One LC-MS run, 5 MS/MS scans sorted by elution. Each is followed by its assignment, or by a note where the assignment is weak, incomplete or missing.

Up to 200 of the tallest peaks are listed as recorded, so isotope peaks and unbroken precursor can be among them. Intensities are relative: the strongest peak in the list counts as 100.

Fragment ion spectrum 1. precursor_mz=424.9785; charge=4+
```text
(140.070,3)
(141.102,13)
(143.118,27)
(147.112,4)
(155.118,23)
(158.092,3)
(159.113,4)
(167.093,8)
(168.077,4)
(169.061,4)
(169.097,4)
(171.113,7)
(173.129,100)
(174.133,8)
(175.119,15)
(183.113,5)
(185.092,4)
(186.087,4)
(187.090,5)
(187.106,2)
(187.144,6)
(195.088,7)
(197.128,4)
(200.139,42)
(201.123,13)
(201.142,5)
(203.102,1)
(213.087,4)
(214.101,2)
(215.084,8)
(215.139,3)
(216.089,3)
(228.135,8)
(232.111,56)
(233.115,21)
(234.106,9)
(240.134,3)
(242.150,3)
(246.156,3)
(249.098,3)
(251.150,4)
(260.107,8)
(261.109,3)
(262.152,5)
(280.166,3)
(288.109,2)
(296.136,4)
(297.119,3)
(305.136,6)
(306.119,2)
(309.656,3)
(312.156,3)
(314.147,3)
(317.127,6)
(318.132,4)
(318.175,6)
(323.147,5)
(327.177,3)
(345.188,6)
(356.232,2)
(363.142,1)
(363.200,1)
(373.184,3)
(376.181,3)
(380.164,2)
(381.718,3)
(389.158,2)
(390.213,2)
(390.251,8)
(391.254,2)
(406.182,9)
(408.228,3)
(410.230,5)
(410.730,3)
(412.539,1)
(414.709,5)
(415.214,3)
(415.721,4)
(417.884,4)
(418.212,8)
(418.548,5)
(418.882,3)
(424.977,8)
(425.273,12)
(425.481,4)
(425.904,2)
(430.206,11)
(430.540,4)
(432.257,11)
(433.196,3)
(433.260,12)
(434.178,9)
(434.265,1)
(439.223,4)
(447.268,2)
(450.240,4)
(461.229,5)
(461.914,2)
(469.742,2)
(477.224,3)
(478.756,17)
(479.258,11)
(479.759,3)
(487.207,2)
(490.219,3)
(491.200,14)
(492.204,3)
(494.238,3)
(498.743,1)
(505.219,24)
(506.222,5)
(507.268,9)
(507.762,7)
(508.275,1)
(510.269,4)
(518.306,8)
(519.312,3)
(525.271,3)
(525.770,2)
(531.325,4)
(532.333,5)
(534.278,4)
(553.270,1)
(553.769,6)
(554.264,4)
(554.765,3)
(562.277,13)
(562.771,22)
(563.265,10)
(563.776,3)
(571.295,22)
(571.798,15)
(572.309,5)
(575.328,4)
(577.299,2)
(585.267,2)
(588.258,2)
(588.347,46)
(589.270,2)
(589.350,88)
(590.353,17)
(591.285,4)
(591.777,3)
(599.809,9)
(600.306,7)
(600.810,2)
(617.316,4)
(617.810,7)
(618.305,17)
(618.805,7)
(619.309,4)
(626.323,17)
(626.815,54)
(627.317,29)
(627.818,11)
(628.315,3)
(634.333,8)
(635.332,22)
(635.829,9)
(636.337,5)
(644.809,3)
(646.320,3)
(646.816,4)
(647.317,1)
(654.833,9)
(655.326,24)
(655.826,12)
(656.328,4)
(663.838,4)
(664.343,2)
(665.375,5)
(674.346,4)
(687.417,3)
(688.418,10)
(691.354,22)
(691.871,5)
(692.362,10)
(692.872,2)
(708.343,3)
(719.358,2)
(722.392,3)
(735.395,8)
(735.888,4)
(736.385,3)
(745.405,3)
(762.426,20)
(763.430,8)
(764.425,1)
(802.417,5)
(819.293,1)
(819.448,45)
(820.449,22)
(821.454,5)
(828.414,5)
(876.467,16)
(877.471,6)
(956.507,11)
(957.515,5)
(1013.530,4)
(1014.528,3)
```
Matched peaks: 147.112 (y(1) +K), 390.251 (y(3) +SR), 518.306 (y(4) +Q), 665.375 (y(5) +F), 762.426 (y(6) +P), 381.718 (y(6)^2), 819.448 (y(7) +G), 410.230 (y(7)^2), 956.507 (y(8) +H), 478.756 (y(8)^2), 571.295 (y(10)^2 +GQ), 635.332 (y(11)^2 +Q), 691.871 (y(12)^2 +L), 735.395 (y(13)^2 +S), 228.135 (b(2) +(cam)-AV), 745.405 (y(6)-NH3), 802.417 (y(7)-NH3), 534.278 (y(9)-NH3^2), 626.323 (y(11)-H2O^2), 626.815 (y(11)-NH3^2), 507.762 (b(10)-H2O^2), 200.139 (a(2)), 424.977 (precursor^4), 314.147 (int QGQ), 323.147 (int GQH), 201.142 (a(2) iso1), 391.254 (y(3) iso1), 410.730 (y(7)^2 iso1), 479.258 (y(8)^2 iso1), 479.759 (y(8)^2 iso2), 519.312 (y(4) iso1), 571.798 (y(10)^2 iso1), 627.317 (y(11)-NH3^2 iso1), 627.818 (y(11)-NH3^2 iso2), 628.315 (y(11)-NH3^2 iso3), 635.829 (y(11)^2 iso1), 636.337 (y(11)^2 iso2), 763.430 (y(6) iso1), 820.449 (y(7) iso1), 821.454 (y(7) iso2), 957.515 (y(8) iso1)
Top hit: (cam)-AVSLQGQHGPFQSRK (confidence 45%) or AVSLQGQH(cam)GPFQSRK (confidence 25%)
Observed mass: 1695.885 Da

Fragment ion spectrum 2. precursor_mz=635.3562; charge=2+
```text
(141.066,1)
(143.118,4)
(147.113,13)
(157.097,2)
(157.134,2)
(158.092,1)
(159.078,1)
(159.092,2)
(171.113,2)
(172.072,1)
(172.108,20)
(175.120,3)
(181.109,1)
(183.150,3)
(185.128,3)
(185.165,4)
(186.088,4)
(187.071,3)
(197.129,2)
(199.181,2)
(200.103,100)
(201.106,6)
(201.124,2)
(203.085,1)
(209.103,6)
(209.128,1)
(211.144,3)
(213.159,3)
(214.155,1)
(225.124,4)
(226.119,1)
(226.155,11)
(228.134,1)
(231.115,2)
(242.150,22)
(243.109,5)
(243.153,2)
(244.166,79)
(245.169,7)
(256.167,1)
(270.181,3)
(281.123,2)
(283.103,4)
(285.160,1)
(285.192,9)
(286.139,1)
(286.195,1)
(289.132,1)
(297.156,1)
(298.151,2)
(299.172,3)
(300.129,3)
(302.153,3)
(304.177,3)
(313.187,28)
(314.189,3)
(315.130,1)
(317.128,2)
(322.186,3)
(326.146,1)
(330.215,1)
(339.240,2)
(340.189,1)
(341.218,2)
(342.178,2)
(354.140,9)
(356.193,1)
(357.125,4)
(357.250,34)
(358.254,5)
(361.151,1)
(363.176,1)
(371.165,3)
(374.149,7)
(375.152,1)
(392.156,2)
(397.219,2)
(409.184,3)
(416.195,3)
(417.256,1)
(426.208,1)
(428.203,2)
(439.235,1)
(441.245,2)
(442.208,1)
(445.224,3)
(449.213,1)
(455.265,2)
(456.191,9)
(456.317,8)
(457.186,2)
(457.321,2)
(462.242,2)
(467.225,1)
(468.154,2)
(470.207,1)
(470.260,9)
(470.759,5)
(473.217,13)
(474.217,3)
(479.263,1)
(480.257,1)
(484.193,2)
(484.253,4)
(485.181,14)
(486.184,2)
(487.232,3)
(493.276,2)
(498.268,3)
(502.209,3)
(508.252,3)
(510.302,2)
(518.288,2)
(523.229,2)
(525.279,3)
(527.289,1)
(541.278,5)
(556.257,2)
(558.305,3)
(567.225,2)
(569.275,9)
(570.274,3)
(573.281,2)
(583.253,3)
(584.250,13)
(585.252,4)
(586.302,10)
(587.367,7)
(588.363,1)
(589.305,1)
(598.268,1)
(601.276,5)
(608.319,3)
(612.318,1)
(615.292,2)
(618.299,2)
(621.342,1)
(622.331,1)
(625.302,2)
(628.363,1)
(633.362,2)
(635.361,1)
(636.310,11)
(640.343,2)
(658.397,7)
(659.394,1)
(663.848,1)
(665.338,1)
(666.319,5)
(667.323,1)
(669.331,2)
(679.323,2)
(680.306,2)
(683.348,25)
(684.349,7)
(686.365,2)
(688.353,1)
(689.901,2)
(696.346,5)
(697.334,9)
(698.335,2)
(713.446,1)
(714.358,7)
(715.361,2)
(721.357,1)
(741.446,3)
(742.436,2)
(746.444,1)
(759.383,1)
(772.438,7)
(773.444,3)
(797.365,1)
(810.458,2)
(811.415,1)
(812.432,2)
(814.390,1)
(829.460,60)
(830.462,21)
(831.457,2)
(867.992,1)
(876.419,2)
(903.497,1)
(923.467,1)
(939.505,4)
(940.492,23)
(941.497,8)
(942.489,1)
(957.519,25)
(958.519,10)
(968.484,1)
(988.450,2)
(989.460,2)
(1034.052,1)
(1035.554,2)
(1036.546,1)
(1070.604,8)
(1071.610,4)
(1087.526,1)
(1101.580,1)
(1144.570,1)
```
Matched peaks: 147.113 (y(1) +K), 244.166 (y(2) +P), 357.250 (y(3) +L), 456.317 (y(4) +V), 658.397 (y(6) +AM), 772.438 (y(7) +N), 829.460 (y(8) +G), 957.519 (y(9) +Q), 479.263 (y(9)^2), 1070.604 (y(10) +L), 200.103 (b(2) +(carb)-GV), 313.187 (b(3) +L), 441.245 (b(4) +Q), 498.268 (b(5) +G), 683.348 (b(7) +NA), 814.390 (b(8) +M), 226.155 (y(2)-H2O), 339.240 (y(3)-H2O), 812.432 (y(8)-NH3), 940.492 (y(9)-NH3), 527.289 (y(10)-NH3^2), 480.257 (b(5)-H2O), 665.338 (b(7)-H2O), 666.319 (b(7)-NH3), 797.365 (b(8)-NH3), 172.108 (a(2)), 285.192 (a(3)), 158.092 (int QG-CO), 172.072 (int GN), 183.150 (int LP-CO), 185.165 (int VL-CO), 186.088 (int QG), 203.085 (int AM), 211.144 (int LP), 213.159 (int VL), 214.155 (int LQ-CO), 231.115 (int MV), 242.150 (int LQ), 243.109 (int GNA), 299.172 (int LQG), 300.129 (int QGN), 302.153 (int AMV), 317.128 (int NAM), 341.218 (int VLQ), 371.165 (int QGNA), 374.149 (int GNAM), 416.195 (int NAMV), 201.106 (b(2) iso1), 243.153 (int LQ iso1), 245.169 (y(2) iso1), 286.195 (a(3) iso1), 314.189 (b(3) iso1), 358.254 (y(3) iso1), 375.152 (int GNAM iso1), 457.321 (y(4) iso1), 659.394 (y(6) iso1), 667.323 (b(7)-NH3 iso1), 684.349 (b(7) iso1), 773.444 (y(7) iso1), 830.462 (y(8) iso1), 941.497 (y(9)-NH3 iso1), 958.519 (y(9) iso1), 1071.610 (y(10) iso1)
Top hit: (carb)-GVLQGNAMVLPK (confidence 85%)
Bonds covered: 10 of 11
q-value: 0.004
Observed mass: 1268.698 Da

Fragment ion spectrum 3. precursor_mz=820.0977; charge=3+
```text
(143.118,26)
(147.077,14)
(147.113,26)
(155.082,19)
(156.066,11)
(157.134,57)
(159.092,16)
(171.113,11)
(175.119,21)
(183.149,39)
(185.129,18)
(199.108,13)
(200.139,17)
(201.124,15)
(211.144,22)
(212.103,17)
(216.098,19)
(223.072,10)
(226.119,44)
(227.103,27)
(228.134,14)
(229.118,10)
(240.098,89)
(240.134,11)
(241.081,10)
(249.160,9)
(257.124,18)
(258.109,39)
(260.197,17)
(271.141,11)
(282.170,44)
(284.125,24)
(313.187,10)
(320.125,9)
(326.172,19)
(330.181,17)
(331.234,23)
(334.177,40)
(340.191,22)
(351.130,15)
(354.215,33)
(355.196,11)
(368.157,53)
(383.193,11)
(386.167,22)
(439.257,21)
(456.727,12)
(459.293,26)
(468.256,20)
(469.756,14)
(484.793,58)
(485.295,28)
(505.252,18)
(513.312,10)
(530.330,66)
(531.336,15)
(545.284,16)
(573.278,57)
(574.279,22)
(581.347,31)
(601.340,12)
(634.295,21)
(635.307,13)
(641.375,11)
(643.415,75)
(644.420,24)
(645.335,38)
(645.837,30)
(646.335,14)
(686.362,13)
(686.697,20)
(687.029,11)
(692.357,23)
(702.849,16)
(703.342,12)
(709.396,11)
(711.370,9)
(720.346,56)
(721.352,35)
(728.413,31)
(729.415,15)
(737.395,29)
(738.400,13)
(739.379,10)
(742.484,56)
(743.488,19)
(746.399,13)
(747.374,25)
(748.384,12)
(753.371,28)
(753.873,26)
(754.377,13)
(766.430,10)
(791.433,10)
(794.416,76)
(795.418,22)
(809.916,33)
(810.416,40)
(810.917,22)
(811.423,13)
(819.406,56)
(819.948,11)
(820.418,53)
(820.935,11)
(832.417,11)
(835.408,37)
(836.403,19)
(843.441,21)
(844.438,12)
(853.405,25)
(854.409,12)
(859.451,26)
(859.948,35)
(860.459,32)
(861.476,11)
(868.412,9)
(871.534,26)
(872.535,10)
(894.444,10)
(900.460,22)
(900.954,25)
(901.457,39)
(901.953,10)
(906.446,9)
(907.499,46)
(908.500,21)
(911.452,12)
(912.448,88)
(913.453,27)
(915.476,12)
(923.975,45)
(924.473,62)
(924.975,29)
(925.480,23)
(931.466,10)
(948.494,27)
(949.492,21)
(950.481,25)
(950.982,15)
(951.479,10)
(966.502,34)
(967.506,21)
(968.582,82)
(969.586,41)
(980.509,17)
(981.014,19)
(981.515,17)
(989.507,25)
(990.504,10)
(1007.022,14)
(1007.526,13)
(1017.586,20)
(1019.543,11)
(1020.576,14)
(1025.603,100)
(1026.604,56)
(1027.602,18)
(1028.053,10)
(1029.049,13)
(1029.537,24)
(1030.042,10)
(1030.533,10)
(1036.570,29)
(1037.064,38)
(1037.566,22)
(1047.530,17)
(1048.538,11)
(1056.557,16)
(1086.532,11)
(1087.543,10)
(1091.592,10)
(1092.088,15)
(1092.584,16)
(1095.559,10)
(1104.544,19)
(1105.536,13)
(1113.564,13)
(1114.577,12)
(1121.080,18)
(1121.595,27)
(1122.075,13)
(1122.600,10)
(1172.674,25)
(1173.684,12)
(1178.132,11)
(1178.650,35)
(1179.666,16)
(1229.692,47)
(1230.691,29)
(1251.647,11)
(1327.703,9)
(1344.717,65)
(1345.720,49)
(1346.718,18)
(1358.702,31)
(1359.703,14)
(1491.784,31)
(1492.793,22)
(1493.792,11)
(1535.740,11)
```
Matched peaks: 147.113 (y(1) +K), 260.197 (y(2) +L), 331.234 (y(3) +A), 459.293 (y(4) +Q), 530.330 (y(5) +A), 643.415 (y(6) +I), 742.484 (y(7) +V), 871.534 (y(8) +E), 968.582 (y(9) +P), 484.793 (y(9)^2), 1025.603 (y(10) +G), 1172.674 (y(11) +F), 1229.692 (y(12) +G), 1344.717 (y(13) +N(deam)), 1491.784 (y(14) +F), 746.399 (y(14)^2), 1036.570 (y(19)^2), 258.109 (b(2) +EQ), 386.167 (b(3) +Q), 739.379 (b(6) +PQK), 966.502 (b(8) +NI), 1113.564 (b(9) +F), 737.395 (y(14)-H2O^2), 1028.053 (y(19)-NH3^2), 1091.592 (y(20)-H2O^2), 1092.088 (y(20)-NH3^2), 240.098 (b(2)-H2O), 241.081 (b(2)-NH3), 368.157 (b(3)-H2O), 835.408 (b(7)-H2O), 948.494 (b(8)-H2O), 1095.559 (b(9)-H2O), 155.082 (int GP), 157.134 (int IA-CO), 185.129 (int IA), 199.108 (int PE-CO), 200.139 (int NI-CO), 201.124 (int EV-CO), 226.119 (int QP), 227.103 (int PE), 228.134 (int NI), 229.118 (int EV), 257.124 (int QQ), 271.141 (int AQA), 284.125 (int GPE), 313.187 (int IAQ), 320.125 (int FN(deam)G), 326.172 (int PEV), 354.215 (int PQK), 383.193 (int GPEV), 439.257 (int PEVI), 468.256 (int PQKN), 728.413 (int PQKNIF), 485.295 (y(9)^2 iso1), 531.336 (y(5) iso1), 644.420 (y(6) iso1), 729.415 (int PQKNIF iso1), 743.488 (y(7) iso1), 872.535 (y(8) iso1), 949.492 (b(8)-H2O iso1), 967.506 (b(8) iso1), 969.586 (y(9) iso1), 1026.604 (y(10) iso1), 1027.602 (y(10) iso2), 1037.064 (y(19)^2 iso1), 1037.566 (y(19)^2 iso2), 1092.584 (y(20)-NH3^2 iso1), 1114.577 (b(9) iso1), 1173.684 (y(11) iso1), 1230.691 (y(12) iso1), 1345.720 (y(13) iso1), 1346.718 (y(13) iso2), 1492.793 (y(14) iso1), 1493.792 (y(14) iso2)
Top hit: EQQPQKNIFN(deam)GFGPEVIAQALK as its M+1 isotope (confidence 90%)
Bonds covered: 17 of 21
Observed mass: 2457.271 Da (M+1 peak)

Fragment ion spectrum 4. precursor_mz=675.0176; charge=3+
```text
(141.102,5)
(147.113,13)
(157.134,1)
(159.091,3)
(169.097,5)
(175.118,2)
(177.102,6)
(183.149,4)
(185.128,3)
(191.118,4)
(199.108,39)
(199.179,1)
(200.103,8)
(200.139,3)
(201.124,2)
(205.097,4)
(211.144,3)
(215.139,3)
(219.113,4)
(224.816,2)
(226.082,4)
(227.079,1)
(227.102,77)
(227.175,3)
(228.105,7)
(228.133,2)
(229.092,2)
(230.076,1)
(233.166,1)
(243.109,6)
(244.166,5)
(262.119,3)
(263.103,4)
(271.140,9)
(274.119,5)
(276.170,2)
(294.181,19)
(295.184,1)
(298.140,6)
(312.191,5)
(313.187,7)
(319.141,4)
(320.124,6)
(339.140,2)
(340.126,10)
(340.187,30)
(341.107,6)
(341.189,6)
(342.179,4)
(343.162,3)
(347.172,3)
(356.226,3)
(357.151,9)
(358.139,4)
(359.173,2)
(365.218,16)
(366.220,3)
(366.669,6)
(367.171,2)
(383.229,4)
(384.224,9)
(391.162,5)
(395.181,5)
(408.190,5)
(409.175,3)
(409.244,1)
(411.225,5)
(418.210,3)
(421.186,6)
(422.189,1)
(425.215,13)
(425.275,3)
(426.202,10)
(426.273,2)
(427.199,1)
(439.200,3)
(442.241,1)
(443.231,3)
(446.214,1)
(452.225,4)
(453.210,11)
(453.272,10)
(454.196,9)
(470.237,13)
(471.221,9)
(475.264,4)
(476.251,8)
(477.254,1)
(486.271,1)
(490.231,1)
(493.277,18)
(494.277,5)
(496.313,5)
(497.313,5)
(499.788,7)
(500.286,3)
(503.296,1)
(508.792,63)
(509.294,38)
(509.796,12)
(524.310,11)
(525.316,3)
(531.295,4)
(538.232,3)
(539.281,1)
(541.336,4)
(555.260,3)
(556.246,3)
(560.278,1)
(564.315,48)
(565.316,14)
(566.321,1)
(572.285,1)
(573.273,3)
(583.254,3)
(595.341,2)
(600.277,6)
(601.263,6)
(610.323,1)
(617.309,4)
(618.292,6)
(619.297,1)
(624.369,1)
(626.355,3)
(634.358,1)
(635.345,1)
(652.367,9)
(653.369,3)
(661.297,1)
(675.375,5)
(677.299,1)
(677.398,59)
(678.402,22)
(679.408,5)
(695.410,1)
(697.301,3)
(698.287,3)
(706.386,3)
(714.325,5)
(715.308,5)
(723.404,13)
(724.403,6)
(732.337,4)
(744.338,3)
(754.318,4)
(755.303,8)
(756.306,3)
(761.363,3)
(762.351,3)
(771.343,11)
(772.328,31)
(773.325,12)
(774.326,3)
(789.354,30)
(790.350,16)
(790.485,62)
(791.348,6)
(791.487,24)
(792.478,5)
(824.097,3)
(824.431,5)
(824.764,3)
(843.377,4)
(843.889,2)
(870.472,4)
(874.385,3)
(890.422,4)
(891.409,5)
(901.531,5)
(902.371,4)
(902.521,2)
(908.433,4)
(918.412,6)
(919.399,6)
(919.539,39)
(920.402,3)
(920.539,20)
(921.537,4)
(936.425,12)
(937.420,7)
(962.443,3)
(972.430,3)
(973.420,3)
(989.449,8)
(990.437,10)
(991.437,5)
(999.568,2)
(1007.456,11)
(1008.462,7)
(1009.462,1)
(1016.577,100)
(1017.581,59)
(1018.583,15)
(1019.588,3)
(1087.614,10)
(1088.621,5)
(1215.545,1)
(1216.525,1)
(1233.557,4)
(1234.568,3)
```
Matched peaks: 147.113 (y(1) +K), 294.181 (y(2) +F), 365.218 (y(3) +A), 493.277 (y(4) +Q), 564.315 (y(5) +A), 677.398 (y(6) +L), 790.485 (y(7) +I), 1016.577 (y(9) +PE), 508.792 (y(9)^2), 1087.614 (y(10) +A), 243.109 (b(2) +QN), 358.139 (b(3) +N(deam)), 471.221 (b(4) +I), 618.292 (b(5) +F), 732.337 (b(6) +N), 789.354 (b(7) +G), 936.425 (b(8) +F), 1007.456 (b(9) +A), 1233.557 (b(11) +PE), 276.170 (y(2)-H2O), 475.264 (y(4)-H2O), 476.251 (y(4)-NH3), 499.788 (y(9)-H2O^2), 226.082 (b(2)-NH3), 340.126 (b(3)-H2O), 341.107 (b(3)-NH3), 453.210 (b(4)-H2O), 454.196 (b(4)-NH3), 600.277 (b(5)-H2O), 601.263 (b(5)-NH3), 714.325 (b(6)-H2O), 715.308 (b(6)-NH3), 771.343 (b(7)-H2O), 772.328 (b(7)-NH3), 918.412 (b(8)-H2O), 919.399 (b(8)-NH3), 989.449 (b(9)-H2O), 990.437 (b(9)-NH3), 1215.545 (b(11)-H2O), 1216.525 (b(11)-NH3), 761.363 (a(7)), 908.433 (a(8)), 141.102 (int AP-CO), 157.134 (int LA-CO), 169.097 (int AP), 177.102 (int GF-CO), 185.128 (int LA), 191.118 (int FA-CO), 199.108 (int PE-CO), 199.179 (int IL-CO), 200.103 (int AQ), 205.097 (int GF), 219.113 (int FA), 227.102 (int PE), 227.175 (int IL), 230.076 (int NN(deam)), 262.119 (int FN), 271.140 (int AQA), 298.140 (int APE), 313.187 (int LAQ), 319.141 (int FNG), 340.187 (int PEI), 343.162 (int NN(deam)I), 347.172 (int QAF), 384.224 (int LAQA), 411.225 (int APEI), 418.210 (int AQAF), 426.273 (int ILAQ), 453.272 (int PEIL), 490.231 (int NN(deam)IF), 524.310 (int PEILA), 652.367 (int PEILAQ), 228.105 (int PE iso1), 295.184 (y(2) iso1), 341.189 (int PEI iso1), 366.220 (y(3) iso1), 477.254 (y(4)-NH3 iso1), 494.277 (y(4) iso1), 500.286 (y(9)-H2O^2 iso1), 509.294 (y(9)^2 iso1), 509.796 (y(9)^2 iso2), 525.316 (int PEILA iso1), 565.316 (y(5) iso1), 566.321 (y(5) iso2), 619.297 (b(5) iso1), 653.369 (int PEILAQ iso1), 678.402 (y(6) iso1), 679.408 (y(6) iso2), 773.325 (b(7)-NH3 iso1), 774.326 (b(7)-NH3 iso2), 790.350 (b(7) iso1), 791.348 (b(7) iso2), 791.487 (y(7) iso1), 920.402 (b(8)-NH3 iso1), 937.420 (b(8) iso1), 991.437 (b(9)-NH3 iso1), 1008.462 (b(9) iso1), 1009.462 (b(9) iso2), 1017.581 (y(9) iso1), 1018.583 (y(9) iso2), 1019.588 (y(9) iso3), 1088.621 (y(10) iso1), 1234.568 (b(11) iso1)
Top hit: QNN(deam)IFNGFAPEILAQAFK (confidence 70%) or QNNIFN(deam)GFAPEILAQAFK (confidence 10%) or QN(deam)NIFNGFAPEILAQAFK (confidence 5%)
Observed mass: 2022.031 Da

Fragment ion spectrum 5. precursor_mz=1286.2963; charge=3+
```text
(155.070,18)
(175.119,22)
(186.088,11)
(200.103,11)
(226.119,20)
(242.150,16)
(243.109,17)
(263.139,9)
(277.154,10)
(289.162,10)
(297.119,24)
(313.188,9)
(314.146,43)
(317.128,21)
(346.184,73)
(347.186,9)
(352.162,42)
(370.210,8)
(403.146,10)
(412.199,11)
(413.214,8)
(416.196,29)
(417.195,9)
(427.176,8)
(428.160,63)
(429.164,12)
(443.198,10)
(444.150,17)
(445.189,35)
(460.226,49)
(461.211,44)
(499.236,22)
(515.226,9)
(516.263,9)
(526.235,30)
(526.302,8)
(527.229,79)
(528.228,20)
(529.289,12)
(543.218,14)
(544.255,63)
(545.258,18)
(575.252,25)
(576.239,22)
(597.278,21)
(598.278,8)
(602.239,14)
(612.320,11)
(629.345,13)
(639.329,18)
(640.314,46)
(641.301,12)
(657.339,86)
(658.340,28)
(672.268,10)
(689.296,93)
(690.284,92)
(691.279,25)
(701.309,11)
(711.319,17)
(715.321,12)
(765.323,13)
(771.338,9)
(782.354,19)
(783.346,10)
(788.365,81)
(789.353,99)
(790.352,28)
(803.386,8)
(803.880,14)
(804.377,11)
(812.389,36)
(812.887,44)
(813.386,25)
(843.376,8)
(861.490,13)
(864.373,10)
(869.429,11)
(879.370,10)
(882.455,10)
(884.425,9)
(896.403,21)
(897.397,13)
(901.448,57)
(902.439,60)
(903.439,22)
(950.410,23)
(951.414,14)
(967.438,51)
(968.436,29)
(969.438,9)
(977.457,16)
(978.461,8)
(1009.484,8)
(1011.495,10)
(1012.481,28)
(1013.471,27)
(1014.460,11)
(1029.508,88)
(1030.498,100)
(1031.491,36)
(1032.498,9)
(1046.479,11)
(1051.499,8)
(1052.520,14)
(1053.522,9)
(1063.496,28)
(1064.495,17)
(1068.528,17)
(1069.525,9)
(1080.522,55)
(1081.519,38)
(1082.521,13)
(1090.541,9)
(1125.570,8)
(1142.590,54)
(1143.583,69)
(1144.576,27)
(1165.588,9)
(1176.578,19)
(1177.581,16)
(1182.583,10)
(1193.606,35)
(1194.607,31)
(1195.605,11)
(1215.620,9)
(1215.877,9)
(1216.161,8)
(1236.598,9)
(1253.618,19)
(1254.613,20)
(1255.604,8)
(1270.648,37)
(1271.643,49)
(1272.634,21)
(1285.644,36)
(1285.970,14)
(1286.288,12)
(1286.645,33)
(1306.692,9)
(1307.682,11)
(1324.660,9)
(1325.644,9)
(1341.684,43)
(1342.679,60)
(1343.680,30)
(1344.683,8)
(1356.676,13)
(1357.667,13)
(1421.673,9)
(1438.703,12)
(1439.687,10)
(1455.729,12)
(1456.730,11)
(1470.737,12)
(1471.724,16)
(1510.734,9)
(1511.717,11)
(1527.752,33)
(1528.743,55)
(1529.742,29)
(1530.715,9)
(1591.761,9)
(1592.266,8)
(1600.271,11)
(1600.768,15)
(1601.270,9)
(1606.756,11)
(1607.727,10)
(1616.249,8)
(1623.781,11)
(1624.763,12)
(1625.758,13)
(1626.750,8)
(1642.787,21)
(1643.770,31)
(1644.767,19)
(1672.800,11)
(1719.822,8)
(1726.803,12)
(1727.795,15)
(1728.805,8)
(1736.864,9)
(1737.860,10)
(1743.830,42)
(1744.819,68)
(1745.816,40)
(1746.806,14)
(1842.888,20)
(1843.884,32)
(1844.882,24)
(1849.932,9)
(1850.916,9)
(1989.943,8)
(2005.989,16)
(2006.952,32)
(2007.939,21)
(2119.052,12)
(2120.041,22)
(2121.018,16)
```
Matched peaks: 175.119 (y(1) +R), 289.162 (y(2) +N), 346.184 (y(3) +G), 461.211 (y(4) +N(deam)), 576.239 (y(5) +D), 690.284 (y(6) +N), 789.353 (y(7) +V), 902.439 (y(8) +I), 1030.498 (y(9) +Q), 1143.583 (y(10) +I), 1271.643 (y(11) +Q), 1342.679 (y(12) +A), 1471.724 (y(13) +E), 1528.743 (y(14) +G), 1643.770 (y(15) +D), 1744.819 (y(16) +T), 1843.884 (y(17) +V), 2006.952 (y(18) +Y), 2120.041 (y(19) +L), 243.109 (b(2) +QN), 314.146 (b(3) +A), 445.189 (b(4) +M), 544.255 (b(5) +V), 657.339 (b(6) +L), 882.455 (b(8) +PQ), 1068.528 (b(9) +W), 1182.583 (b(10) +N), 1253.618 (b(11) +A), 1438.703 (b(13) +NA), 1624.763 (b(15) +N(deam)A), 672.268 (y(6)-H2O), 771.338 (y(7)-H2O), 884.425 (y(8)-H2O), 1012.481 (y(9)-H2O), 1013.471 (y(9)-NH3), 1125.570 (y(10)-H2O), 1254.613 (y(11)-NH3), 1324.660 (y(12)-H2O), 1325.644 (y(12)-NH3), 1510.734 (y(14)-H2O), 1511.717 (y(14)-NH3), 1726.803 (y(16)-H2O), 1727.795 (y(16)-NH3), 1989.943 (y(18)-NH3), 1591.761 (y(29)-H2O^2), 297.119 (b(3)-NH3), 427.176 (b(4)-H2O), 428.160 (b(4)-NH3), 527.229 (b(5)-NH3), 639.329 (b(6)-H2O), 640.314 (b(6)-NH3), 1051.499 (b(9)-NH3), 1236.598 (b(11)-NH3), 1421.673 (b(13)-NH3), 1606.756 (b(15)-H2O), 1607.727 (b(15)-NH3), 1719.822 (b(16)-H2O), 417.195 (a(4)), 516.263 (a(5)), 629.345 (a(6)), 186.088 (int NA), 200.103 (int AQ), 226.119 (int PQ), 242.150 (int QI), 263.139 (int YV), 277.154 (int LY), 313.188 (int AQI), 317.128 (int NAM), 370.210 (int QIQ), 403.146 (int TDGE), 412.199 (int PQW), 416.196 (int NAMV), 597.278 (int PQWNA), 347.186 (y(3) iso1), 429.164 (b(4)-NH3 iso1), 528.228 (b(5)-NH3 iso1), 545.258 (b(5) iso1), 598.278 (int PQWNA iso1), 658.340 (b(6) iso1), 790.352 (y(7) iso1), 903.439 (y(8) iso1), 1069.525 (b(9) iso1), 1144.576 (y(10) iso1), 1343.680 (y(12) iso1), 1344.683 (y(12) iso2), 1529.742 (y(14) iso1), 1592.266 (y(29)-H2O^2 iso1), 1625.758 (b(15) iso1), 1626.750 (b(15) iso2), 1644.767 (y(15) iso1), 1728.805 (y(16)-NH3 iso1), 1745.816 (y(16) iso1), 1746.806 (y(16) iso2), 1844.882 (y(17) iso1), 2007.939 (y(18) iso1)
Top hit: QNAMVLPQWNANAN(deam)AILYVTDGEAQIQIVNDN(deam)GNR (confidence 70%) or QNAMVLPQWNAN(deam)ANAILYVTDGEAQIQIVNDN(deam)GNR (confidence 20%)
Observed mass: 3855.867 Da

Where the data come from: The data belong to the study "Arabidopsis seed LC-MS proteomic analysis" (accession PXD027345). The analysed material came from Arabidopsis thaliana. Recorded for this sample: strain: Columbia-0; material: germinating seeds; genotype: wild type; extract: total protein, chloroform/methanol precipitation, tryptic digest. Proteins were digested with trypsin. MS instrument: Q Exactive HF | fragmentation: HCD.